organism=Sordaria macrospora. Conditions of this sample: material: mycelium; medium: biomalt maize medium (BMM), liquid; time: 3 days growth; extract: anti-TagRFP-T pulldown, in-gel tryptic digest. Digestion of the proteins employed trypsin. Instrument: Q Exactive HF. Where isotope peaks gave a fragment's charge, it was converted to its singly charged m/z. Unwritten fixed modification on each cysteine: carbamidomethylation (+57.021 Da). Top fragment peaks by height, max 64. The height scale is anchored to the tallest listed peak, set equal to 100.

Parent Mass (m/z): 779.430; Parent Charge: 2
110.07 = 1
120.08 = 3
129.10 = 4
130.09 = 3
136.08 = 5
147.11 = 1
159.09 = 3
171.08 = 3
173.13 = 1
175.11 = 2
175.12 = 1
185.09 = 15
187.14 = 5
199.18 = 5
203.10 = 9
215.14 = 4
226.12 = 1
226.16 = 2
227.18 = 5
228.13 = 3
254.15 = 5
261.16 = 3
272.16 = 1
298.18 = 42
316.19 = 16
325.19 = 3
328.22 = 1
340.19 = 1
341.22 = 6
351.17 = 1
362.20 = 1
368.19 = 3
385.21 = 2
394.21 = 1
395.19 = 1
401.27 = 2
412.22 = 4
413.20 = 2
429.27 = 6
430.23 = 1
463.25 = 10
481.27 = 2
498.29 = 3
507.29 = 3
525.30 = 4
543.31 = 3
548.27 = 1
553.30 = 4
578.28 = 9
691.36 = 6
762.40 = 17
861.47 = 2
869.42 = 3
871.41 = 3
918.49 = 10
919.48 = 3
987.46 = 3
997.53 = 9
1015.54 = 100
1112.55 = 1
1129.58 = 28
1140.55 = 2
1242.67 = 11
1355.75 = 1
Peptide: TTLLNPGVALDTTNK
Probability correct: 99%
Molecular formula: C67H116N18O24 | Matched intensity: 85% | Backbone bonds with an ion: 13 of 14 | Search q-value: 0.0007 | Neutral mass: 1556.845 Da | Cleavage: one end was not made by the enzyme | Order not fixed by the main ion series: none
Explained peaks:
110.07 = 1 <?>
120.08 = 3 <?>
129.10 = 4 <y1-H2O>
130.09 = 3 <y1-NH3>
136.08 = 5 <?>
147.11 = 1 <y1>
159.09 = 3 <?>
171.08 = 3 <?>
173.13 = 1 <?>
175.11 = 2 <a2>
175.12 = 1 <?>
185.09 = 15 <b2-H2O>
187.14 = 5 <TL-CO internal>
199.18 = 5 <LL-CO internal>
203.10 = 9 <b2>
215.14 = 4 <TL internal>
226.12 = 1 <?>
226.16 = 2 <?>
227.18 = 5 <LL internal>
228.13 = 3 <LN internal>
254.15 = 5 <PGV internal>
261.16 = 3 <y2>
272.16 = 1 <?>
298.18 = 42 <b3-H2O>
316.19 = 16 <b3>
325.19 = 3 <LNP internal>
328.22 = 1 <TLL internal>
340.19 = 1 <?>
341.22 = 6 <LLN internal>
351.17 = 1 <?>
362.20 = 1 <y3>
368.19 = 3 <?>
385.21 = 2 <?>
394.21 = 1 <?>
395.19 = 1 <?>
401.27 = 2 <a4>
412.22 = 4 <?>
413.20 = 2 <?>
429.27 = 6 <b4>
430.23 = 1 <?>
463.25 = 10 <y4>
481.27 = 2 <?>
498.29 = 3 <?>
507.29 = 3 <?>
525.30 = 4 <b5-H2O>
543.31 = 3 <b5>
548.27 = 1 <?>
553.30 = 4 <PGVALD internal>
578.28 = 9 <y5>
691.36 = 6 <y6>
762.40 = 17 <y7>
861.47 = 2 <y8>
869.42 = 3 <?>
871.41 = 3 <?>
918.49 = 10 <y9>
919.48 = 3 <?>
987.46 = 3 <?>
997.53 = 9 <y10-H2O>
1015.54 = 100 <y10>
1112.55 = 1 <?>
1129.58 = 28 <y11>
1140.55 = 2 <?>
1242.67 = 11 <y12>
1355.75 = 1 <y13>